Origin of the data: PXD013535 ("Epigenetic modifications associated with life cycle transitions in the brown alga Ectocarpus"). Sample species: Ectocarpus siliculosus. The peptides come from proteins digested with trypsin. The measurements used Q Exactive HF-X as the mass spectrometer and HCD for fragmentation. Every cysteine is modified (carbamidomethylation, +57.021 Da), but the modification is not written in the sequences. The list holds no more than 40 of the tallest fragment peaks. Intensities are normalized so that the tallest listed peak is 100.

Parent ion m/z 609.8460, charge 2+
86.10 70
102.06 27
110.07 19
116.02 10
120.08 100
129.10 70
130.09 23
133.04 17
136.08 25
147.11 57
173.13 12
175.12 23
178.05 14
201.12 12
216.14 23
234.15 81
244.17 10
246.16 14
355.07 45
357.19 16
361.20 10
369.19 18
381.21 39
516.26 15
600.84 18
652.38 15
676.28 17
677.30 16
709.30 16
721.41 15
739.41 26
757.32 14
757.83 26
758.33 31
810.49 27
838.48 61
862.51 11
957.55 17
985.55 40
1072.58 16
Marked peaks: {"147.11": "y1+", "234.15": "y2+", "381.21": "y3+", "862.51": "y8+", "357.19": "b3+", "652.38": "b6+", "739.41": "b7+", "838.48": "b8+", "985.55": "b9+", "1072.58": "b10+", "129.10": "y1-H2O+", "130.09": "y1-NH3+", "216.14": "y2-H2O+", "721.41": "b7-H2O+", "361.20": "b7-H2O++", "102.06": "a1+", "810.49": "a8+", "957.55": "a9+", "600.84": "p-H2O++", "120.08": "imm. F"}
Peptide call: [+42.0106]-SARPVVSVFSK - very strong
Mods: acetylation on the N-terminus | Elemental formula: C55H91N15O16 | Mass error: +0.5 ppm | Bond coverage: 6 of 10 | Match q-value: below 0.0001 | Protein's organism: Ectocarpus siliculosus | Measured neutral mass: 1217.677 Da | Order taken from the database: S1-R3, P4-V6